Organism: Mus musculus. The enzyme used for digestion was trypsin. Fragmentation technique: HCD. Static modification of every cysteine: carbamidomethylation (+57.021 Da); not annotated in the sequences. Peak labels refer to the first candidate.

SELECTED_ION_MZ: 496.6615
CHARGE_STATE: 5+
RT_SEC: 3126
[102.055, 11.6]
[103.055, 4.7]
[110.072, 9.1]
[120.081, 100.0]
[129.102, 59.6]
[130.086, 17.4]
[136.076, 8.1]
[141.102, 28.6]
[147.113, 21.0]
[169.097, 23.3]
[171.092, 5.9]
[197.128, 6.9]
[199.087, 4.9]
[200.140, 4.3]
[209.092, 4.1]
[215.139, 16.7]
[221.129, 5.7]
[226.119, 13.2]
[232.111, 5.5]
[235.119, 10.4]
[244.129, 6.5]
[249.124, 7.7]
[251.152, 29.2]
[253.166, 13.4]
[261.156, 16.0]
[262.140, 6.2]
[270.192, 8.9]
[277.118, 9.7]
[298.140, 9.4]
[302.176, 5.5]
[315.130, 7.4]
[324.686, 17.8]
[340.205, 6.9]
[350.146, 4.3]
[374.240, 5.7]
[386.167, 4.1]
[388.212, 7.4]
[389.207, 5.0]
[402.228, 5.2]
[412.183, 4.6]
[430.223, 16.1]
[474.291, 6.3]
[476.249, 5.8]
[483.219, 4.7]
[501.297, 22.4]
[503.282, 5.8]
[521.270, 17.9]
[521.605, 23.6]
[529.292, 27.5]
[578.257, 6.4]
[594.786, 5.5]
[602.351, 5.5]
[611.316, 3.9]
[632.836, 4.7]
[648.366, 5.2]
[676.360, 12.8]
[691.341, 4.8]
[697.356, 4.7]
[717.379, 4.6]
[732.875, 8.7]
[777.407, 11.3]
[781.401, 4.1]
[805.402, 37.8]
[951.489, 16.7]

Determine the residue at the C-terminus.
The residue is lysine (K).

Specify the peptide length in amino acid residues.
21 residues long.

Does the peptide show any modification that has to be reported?
No, none to report.

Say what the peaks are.
147.113 [y1 +K], 261.156 [y2 +N], 374.240 [y3 +I], 503.282 [y4 +E], 602.351 [y5 +V], 717.379 [y6 +D], 951.489 [y8 +PH], 476.249 [y8++], 632.836 [y11++ +NAK], 697.356 [y12++ +E], 732.875 [y13++ +A], 781.401 [y14++ +P], 521.270 [y14+++], 270.192 [b2 +LR], 430.223 [b3 +C], 529.292 [b4 +V], 676.360 [b5 +F], 805.402 [b6 +E], 129.102 [y1-H2O], 130.086 [y1-NH3], 244.129 [y2-NH3], 253.166 [b2-NH3], 402.228 [a3], 501.297 [a4], 648.366 [a5], 777.407 [a6], 141.102 [int PA-CO], 169.097 [int PA], 200.140 [int AK], 235.119 [int PH], 249.124 [int FE-CO], 277.118 [int FE], 298.140 [int PAE], 315.130 [int AEN], 350.146 [int PHD], 386.167 [int AENA], 412.183 [int PAEN], 483.219 [int PAENA], 578.257 [int PHDVE], 611.316 [int PAENAK], 691.341 [int PHDVEI], 102.055 [imm E], 110.072 [imm H], 120.081 [imm F], 521.605 [y14+++ isotope]

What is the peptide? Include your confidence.
#1 LRCVFELPAENAKPHDVEINK	near certain

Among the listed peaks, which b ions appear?
b2, b3, b4, b5 and b6.

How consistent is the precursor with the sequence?
Theory gives m/z 496.6611; the error is then +0.9 ppm.

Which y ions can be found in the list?
y1, y2, y3, y4, y5, y6, y8, y11, y12, y13 and y14.